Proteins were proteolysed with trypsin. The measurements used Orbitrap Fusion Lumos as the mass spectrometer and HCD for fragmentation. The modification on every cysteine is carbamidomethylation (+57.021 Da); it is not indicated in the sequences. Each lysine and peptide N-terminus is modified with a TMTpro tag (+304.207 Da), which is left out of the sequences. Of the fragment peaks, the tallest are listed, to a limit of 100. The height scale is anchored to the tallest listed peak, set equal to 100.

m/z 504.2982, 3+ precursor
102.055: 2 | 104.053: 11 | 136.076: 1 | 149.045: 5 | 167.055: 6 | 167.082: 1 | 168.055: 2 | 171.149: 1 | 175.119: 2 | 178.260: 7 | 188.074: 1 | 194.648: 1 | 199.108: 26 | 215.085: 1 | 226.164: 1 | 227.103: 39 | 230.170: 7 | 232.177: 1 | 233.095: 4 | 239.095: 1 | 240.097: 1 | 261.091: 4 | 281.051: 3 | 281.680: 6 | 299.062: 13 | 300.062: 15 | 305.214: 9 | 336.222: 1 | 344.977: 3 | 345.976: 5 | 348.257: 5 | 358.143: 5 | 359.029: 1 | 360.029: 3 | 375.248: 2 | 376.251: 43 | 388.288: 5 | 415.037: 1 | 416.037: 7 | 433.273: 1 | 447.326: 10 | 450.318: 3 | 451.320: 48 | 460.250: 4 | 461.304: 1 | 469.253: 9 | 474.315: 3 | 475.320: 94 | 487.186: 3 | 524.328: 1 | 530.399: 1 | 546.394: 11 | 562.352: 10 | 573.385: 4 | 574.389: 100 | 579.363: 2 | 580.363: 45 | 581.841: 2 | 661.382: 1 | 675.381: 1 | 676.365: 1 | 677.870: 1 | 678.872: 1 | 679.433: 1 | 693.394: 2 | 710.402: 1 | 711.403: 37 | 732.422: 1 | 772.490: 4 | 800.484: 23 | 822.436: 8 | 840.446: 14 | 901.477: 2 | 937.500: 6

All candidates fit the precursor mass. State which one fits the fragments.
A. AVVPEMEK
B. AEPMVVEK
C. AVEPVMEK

Best fit: A
Count the b and y ions that match: 11 for A, 5 for B and 7 for C.

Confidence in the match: confident
Labelled peaks:
imm(E)	102.055
imm(M)	104.053
int(PE-CO)	199.108
y1++	226.164
int(PE)	227.103
int(EM-CO)	233.095
int(EM)	261.091
y2-H2O++	281.680
whole tag	305.214
a1	348.257
int(PEM)	358.143
b1	376.251
a2	447.326
y1	451.320
y5-H2O++	460.250
y5++	469.253
b2	475.320
int(PEME)	487.186
a3	546.394
y2-H2O	562.352
b3	574.389
y2	580.363
y3-H2O	693.394
y3	711.403
a5	772.490
b5	800.484
y4-H2O	822.436
y4	840.446
y5	937.500